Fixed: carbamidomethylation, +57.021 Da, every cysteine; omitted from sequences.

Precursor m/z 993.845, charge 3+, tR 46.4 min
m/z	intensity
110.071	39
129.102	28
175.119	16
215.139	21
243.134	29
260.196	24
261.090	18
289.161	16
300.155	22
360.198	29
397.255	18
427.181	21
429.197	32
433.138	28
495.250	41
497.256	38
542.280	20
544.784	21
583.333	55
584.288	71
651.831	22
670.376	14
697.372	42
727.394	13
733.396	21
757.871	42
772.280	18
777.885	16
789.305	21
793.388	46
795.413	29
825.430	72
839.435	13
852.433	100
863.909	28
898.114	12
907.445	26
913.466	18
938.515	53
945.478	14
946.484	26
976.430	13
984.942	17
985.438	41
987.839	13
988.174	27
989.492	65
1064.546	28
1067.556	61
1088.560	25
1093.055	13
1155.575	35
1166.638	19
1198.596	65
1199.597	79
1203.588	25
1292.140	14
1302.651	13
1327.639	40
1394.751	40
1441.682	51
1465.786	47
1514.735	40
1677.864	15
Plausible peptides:
- LEGELKGPKVDIDAPDVDVHGPDWHLK, probability 99%
PTMs: none
Explained intensity: 57%
Neutral mass: 2978.513 Da
Order not shown by the fragments: L1-E2, P8-D11, I12-D13, P15-D16, P22-D23, L26-K27
Peaks accounted for:
imm(H) 110.071
y1-H2O 129.102
a2 215.139
b2 243.134
y2 260.196
b3 300.155
y3 397.255
int(PDVD) 427.181
b4 429.197
y8(2+) 495.250
b5 542.280
y9(2+) 544.784
y4 583.333
y11(2+) 651.831
b6 670.376
b7 727.394
b14(2+) 733.396
y13(2+) 757.871
y14(2+) 793.388
y6 795.413
b16(2+) 839.435
y7 852.433
y16(2+) 907.445
b18(2+) 946.484
precursor-H2O(3+) 987.839
precursor-NH3(3+) 988.174
y8 989.492
b20(2+) 1064.546
y9 1088.560
b21(2+) 1093.055
y21(2+) 1155.575
b11 1166.638
y10 1203.588
b24(2+) 1292.140
y11 1302.651
b13 1394.751
b14 1465.786
y13 1514.735
b16 1677.864
Likely also present: MEGDLNEMEIQLSHANR [z=2] - y1 175.119, b2 261.090, y2 289.161, y3 360.198, b4 433.138, y4 497.256, y5 584.288, y6 697.372, b7 789.305, y7 825.430, y8 938.515, y9 1067.556, y10 1198.596, y11 1327.639, y12 1441.682

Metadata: The sample was sourced from Homo sapiens. The sample: material: right atrium biopsy; clinical group: mitral valve regurgitation; fraction: 12. Cleaved with trypsin. How were the spectra acquired? On Q Exactive, using HCD.